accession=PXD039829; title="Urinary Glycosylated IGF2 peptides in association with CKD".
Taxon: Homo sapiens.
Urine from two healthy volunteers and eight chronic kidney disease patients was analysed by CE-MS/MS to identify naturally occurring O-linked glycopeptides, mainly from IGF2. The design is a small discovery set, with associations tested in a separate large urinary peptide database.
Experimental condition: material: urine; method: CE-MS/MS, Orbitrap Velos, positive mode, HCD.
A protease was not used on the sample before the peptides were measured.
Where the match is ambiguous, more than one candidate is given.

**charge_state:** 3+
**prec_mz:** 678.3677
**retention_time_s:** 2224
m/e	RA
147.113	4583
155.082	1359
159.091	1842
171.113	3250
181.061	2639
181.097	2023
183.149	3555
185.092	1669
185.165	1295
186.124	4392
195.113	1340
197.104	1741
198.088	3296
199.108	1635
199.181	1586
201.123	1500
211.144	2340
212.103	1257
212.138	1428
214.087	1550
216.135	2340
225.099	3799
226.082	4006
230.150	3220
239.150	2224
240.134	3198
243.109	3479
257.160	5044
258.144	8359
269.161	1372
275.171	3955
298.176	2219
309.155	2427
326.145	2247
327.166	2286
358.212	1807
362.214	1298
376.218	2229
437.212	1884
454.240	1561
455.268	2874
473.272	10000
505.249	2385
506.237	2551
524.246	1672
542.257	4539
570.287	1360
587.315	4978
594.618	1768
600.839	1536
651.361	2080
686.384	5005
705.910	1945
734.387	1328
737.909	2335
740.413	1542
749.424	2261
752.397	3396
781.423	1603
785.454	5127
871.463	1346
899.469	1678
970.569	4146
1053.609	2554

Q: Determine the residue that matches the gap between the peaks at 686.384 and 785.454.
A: Observed difference: 99.070. Matching residue: valine (V). Residue mass: 99.068.

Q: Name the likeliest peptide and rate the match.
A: QNTKSPLFM[Oxidation]GKVVNPTQK, near certain, 99%

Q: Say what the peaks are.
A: 147.11 (y(1)); 275.17 (y(2)); 376.22 (y(3)); 473.27 (y(4)); 587.32 (y(5)); 686.38 (y(6)); 785.45 (y(7)); 970.57 (y(9)); 737.91 (y(13) 2+); 781.42 (y(14) 2+); 243.11 (b(2)); 257.16 (y(2)-H2O); 258.14 (y(2)-NH3); 358.21 (y(3)-H2O); 570.29 (y(5)-NH3); 1053.61 (y(10)-CH4SO); 705.91 (y(13)-CH4SO 2+); 749.42 (y(14)-CH4SO 2+); 225.10 (b(2)-H2O); 226.08 (b(2)-NH3); 326.15 (b(3)-H2O); 454.24 (b(4)-H2O); 542.26 (b(5)-NH3); 752.40 (b(7)-NH3); 899.47 (b(8)-NH3); 171.11 (internal-PT-CO); 181.10 (internal-PT-H2O); 183.15 (internal-PL-CO); 185.09 (internal-SP); 186.12 (internal-GK); 199.11 (internal-PT); 211.14 (internal-PL); 212.10 (internal-NP); 212.14 (internal-TK-H2O); 216.14 (internal-KS); 230.15 (internal-TK); 298.18 (internal-SPL); 309.16 (internal-PTQ-H2O); 327.17 (internal-PTQ); 505.25 (internal-PLFM[Oxidation])

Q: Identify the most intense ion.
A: m/z 473.272, ion y(4), the last 4 residues (PTQK), charge 1+.